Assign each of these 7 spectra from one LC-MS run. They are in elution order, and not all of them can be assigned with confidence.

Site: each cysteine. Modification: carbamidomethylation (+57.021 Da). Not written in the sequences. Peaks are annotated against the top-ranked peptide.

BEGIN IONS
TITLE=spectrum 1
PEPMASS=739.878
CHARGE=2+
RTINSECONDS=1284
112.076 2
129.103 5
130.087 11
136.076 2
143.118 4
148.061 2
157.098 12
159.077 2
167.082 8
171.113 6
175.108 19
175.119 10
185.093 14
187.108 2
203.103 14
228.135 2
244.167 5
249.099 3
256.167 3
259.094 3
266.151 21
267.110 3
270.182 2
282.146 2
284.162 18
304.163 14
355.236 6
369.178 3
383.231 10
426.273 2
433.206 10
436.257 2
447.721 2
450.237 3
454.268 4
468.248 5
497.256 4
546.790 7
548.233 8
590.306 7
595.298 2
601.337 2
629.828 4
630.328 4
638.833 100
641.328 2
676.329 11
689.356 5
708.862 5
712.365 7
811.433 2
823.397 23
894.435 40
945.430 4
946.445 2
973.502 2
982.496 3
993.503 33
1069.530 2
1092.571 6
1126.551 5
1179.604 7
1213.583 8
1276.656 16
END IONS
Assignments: nothing assigned
Leading candidate: none found

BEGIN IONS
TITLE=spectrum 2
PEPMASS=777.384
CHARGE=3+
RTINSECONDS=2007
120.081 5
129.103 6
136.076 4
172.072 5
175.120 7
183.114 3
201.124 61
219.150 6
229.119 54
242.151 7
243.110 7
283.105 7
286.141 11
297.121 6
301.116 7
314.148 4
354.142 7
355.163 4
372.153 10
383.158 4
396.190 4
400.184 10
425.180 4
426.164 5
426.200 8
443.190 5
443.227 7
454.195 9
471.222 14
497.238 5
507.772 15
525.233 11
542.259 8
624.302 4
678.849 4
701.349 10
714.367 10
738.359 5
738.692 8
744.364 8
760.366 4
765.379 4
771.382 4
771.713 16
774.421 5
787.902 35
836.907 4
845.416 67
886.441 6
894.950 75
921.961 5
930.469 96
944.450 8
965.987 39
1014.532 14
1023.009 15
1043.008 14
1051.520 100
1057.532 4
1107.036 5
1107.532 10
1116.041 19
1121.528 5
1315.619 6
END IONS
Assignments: nothing assigned
Leading candidate: unknown

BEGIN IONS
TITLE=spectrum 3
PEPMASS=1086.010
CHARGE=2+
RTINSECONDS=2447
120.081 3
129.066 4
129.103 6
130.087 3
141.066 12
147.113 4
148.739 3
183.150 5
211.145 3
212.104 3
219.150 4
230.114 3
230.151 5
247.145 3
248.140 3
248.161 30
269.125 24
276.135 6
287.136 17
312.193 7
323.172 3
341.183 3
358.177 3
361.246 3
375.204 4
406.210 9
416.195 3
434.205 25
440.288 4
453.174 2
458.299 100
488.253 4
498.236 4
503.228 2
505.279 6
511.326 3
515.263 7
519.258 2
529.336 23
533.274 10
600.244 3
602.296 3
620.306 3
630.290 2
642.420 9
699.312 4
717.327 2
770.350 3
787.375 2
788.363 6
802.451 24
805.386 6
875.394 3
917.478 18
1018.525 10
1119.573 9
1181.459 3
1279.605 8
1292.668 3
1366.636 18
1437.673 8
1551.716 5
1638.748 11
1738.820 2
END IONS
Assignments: 120.081 imm F; 129.103 y1-H2O; 130.087 y1-NH3; 141.066 b2-H2O; 147.113 y1; 183.150 int PI-CO; 211.145 int PI; 212.104 int TQ-H2O; 219.150 int FV-CO; 230.114 int TQ; 230.151 y2-H2O; 247.145 int FV; 248.140 int QF-CO; 248.161 y2; 269.125 b3-H2O; 276.135 int QF; 287.136 b3; 312.193 int PIT; 361.246 y3; 375.204 int QFV; 406.210 a4; 416.195 b4-H2O; 434.205 b4; 440.288 y4-H2O; 458.299 y4; 505.279 a5; 511.326 y5-H2O; 515.263 b5-H2O; 529.336 y5; 533.274 b5; 602.296 b6-H2O; 620.306 b6; 642.420 y6; 717.327 b7-NH3; 787.375 b8-H2O; 788.363 b8-NH3; 802.451 y7; 805.386 b8; 875.394 b9-NH3; 917.478 y8; 1018.525 y9; 1119.573 y10; 1279.605 y11; 1366.636 y12; 1437.673 y13; 1551.716 y14; 1638.748 y15
Leading candidate: GTQFVSNASCTTN(deam)CLAPITK
Match confidence: 0.99
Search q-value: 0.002

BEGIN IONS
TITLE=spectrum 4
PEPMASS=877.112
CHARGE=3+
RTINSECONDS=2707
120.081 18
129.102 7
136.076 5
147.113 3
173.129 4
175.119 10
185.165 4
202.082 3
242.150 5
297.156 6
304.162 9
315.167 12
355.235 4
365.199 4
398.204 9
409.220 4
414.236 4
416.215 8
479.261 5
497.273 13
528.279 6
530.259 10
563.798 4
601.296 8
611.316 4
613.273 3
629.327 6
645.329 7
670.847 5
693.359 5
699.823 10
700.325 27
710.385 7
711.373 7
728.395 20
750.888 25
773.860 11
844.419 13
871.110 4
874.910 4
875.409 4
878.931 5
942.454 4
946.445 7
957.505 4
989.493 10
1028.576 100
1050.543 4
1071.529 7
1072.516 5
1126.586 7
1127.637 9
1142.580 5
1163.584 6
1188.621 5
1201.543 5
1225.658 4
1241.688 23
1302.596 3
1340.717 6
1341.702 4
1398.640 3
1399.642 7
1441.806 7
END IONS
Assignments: 120.081 imm F; 175.119 y1; 185.165 a2; 242.150 int AAV; 304.162 y2; 315.167 int DKA; 365.199 y6^2; 528.279 b10^2; 530.259 y4; 563.798 b11^2; 601.296 y5; 645.329 y11^2; 670.847 b13^2; 844.419 y7; 871.110 parent-H2O^3; 942.454 b18-NH3^2; 957.505 y8; 1050.543 b20^2; 1126.586 b11; 1142.580 y10; 1163.584 b22^2; 1225.658 b12
Leading candidate: VLSERVD(me)GNAAVDFANIDKAPEER
Match confidence: 0.50
Next best: VLSE(me)RVDGNAAVDFANIDKAPEER (prob. 0.25); VLSER(me)VDGNAAVDFANIDKAPEER (prob. 0.10)

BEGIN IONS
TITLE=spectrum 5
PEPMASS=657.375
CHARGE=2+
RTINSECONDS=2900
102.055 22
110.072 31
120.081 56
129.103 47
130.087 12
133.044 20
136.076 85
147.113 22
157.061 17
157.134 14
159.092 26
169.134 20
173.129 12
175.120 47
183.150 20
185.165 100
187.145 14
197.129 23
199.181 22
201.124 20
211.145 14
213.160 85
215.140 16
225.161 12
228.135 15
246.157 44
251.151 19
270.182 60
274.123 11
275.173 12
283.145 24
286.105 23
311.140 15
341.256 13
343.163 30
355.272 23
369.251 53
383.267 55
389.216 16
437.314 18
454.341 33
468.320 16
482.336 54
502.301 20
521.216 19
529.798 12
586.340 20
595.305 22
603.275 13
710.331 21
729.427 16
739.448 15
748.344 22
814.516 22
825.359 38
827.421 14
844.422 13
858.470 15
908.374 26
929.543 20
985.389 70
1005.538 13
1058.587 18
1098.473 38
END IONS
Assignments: 102.055 imm E; 175.120 y1; 529.798 y9^2; 586.340 y10^2; 814.516 y7; 929.543 y8; 1058.587 y9
Leading candidate: AAIEN(deam)GLKDIIR
Match confidence: 0.75

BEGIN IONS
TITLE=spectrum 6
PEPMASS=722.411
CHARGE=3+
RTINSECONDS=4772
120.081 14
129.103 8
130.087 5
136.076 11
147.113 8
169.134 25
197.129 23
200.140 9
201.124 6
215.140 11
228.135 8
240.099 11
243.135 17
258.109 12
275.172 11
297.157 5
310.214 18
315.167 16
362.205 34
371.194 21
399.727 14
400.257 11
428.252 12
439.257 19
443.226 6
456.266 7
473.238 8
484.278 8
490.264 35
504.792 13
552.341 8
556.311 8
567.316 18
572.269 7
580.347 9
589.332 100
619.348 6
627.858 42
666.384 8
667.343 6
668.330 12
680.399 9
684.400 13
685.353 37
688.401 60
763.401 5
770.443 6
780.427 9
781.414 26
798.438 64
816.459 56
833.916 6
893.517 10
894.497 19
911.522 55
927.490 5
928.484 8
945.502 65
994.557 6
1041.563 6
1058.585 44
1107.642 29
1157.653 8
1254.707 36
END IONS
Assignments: 129.103 y1-H2O; 130.087 y1-NH3; 147.113 y1; 169.134 int PV-CO; 197.129 int PV; 200.140 y2-H2O; 201.124 b2; 215.140 int EI-CO; 228.135 int NI; 240.099 int QE-H2O; 243.135 int EI; 258.109 int QE; 275.172 y3; 297.157 b3-H2O; 310.214 int LPV; 315.167 b3; 362.205 y4; 371.194 int IQE; 399.727 y8-H2O^2; 400.257 a4; 428.252 b4; 439.257 int PVLE; 443.226 int SNIQ; 473.238 y5-NH3; 484.278 int IQEI; 490.264 y5; 556.311 b5; 567.316 int PVLEQ; 589.332 y6; 619.348 y12-NH3^2; 627.858 y12^2; 666.384 int PVLEQV; 667.343 b6-H2O; 668.330 b6-NH3; 684.400 y13^2; 685.353 b6; 688.401 y7; 770.443 a7; 780.427 b7-H2O; 781.414 b7-NH3; 798.438 b7; 816.459 y8; 893.517 b8-H2O; 894.497 b8-NH3; 911.522 b8; 927.490 y9-H2O; 928.484 y9-NH3; 945.502 y9; 1041.563 y10-NH3; 1058.585 y10; 1107.642 b10; 1157.653 y11; 1254.707 y12
Leading candidate: ISNIQEILPVLEQVVQSGAK
Match confidence: 0.75

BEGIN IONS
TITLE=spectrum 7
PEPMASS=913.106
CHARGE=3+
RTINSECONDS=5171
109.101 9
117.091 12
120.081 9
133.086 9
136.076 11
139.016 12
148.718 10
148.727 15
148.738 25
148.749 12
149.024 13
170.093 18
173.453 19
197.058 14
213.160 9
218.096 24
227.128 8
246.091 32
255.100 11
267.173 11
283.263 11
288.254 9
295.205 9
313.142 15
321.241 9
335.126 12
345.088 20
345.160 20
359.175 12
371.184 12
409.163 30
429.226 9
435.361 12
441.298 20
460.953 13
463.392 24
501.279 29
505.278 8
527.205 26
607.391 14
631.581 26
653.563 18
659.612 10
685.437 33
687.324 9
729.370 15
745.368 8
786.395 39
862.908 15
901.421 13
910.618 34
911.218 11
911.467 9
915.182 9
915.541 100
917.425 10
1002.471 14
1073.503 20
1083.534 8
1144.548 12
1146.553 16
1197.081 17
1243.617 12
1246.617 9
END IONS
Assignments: 218.096 a2; 246.091 b2; 345.160 b3; 501.279 y4; 729.370 y6; 786.395 y7; 901.421 y8; 1002.471 y9; 1073.503 y10; 1144.548 y11; 1146.553 y23^2; 1197.081 y24^2; 1243.617 y12; 1246.617 y25^2
Leading candidate: NMVTGAAQMDGAIIVVAATDGPMPQTR and a sodium ion in place of a proton (+21.982 Da), position not fixed by the fragments
Match confidence: 0.40

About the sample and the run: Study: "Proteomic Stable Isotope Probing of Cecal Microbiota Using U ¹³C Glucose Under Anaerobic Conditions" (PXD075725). The sample: organism: mouse cecal microbiota; treatment: 100% U-13C glucose labelling; medium: deoxygenated M9 medium with 0.3 g/L sodium thioglycolate; setting: anaerobic incubation. Proteolysis: trypsin. The instrument in this experiment was Orbitrap Fusion Lumos; ions were fragmented by HCD.